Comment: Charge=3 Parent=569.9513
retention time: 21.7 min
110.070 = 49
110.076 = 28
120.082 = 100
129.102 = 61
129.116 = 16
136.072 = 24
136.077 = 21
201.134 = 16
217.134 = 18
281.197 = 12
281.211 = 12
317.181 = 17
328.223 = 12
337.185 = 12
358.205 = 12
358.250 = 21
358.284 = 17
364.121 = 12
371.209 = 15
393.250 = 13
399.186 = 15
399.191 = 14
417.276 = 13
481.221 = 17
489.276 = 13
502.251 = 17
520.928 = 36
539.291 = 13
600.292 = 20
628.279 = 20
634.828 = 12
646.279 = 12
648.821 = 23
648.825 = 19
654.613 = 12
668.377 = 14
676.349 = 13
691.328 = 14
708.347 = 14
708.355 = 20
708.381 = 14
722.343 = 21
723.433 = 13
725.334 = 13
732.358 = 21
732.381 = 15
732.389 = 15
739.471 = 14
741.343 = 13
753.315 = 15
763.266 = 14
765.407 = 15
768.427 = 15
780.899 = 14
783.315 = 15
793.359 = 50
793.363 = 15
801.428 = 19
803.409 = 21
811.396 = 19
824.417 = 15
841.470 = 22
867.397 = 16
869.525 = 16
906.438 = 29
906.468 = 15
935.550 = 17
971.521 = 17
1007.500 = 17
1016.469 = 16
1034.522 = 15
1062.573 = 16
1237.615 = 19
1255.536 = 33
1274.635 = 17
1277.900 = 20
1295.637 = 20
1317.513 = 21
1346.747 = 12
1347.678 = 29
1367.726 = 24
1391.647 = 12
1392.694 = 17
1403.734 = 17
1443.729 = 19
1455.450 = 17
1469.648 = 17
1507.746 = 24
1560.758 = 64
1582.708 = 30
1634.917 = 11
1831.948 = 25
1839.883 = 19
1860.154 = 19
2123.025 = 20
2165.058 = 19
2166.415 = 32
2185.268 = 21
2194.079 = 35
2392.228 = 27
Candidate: FPATEKQIFEDHVF, 0.99
Theoretical neutral mass: 1706.8304 Da
Precursor error: +1.0 ppm
Matched intensity: 27%
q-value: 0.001
From protein: Calcium-binding and coiled-coil domain-containing protein 2 (CALCOCO2, Q13137)
Position in protein: 429-442
Precursor neutral mass: 1706.832 Da
Fragment ions:
Imm-H	110.07
Imm-F	120.08
a2	217.13
b4-H2O	399.19
y13^3+	520.93
y5-H2O	628.28
y5	646.28
b12^2+	722.34
y12^2+	732.36
y13^2+	780.90
y6	793.36
y7	906.44
y8-H2O	1016.47
y8	1034.52
b9	1062.57
y10-NH3	1274.64
y11	1392.69
b12	1443.73
y13	1560.76

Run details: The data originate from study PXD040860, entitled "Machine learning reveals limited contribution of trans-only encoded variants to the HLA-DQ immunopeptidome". The origin of the sample is Homo sapiens. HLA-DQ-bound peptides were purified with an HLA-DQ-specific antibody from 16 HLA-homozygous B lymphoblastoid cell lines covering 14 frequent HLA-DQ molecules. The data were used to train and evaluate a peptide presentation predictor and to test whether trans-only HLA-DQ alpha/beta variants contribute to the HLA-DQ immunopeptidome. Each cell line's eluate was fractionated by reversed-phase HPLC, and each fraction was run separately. Sample details: run type: fraction series; strain: IHW09004; material: HLA-homozygous B lymphoblastoid cells; medium: RPMI with 15% fetal bovine serum and sodium pyruvate; extract: HLA-DQ-bound peptides (SPVL3 antibody affinity eluate); fraction: RP-HPLC fraction 24. Note that the peptides were measured with no protease digestion. The instrument was TripleTOF 5600.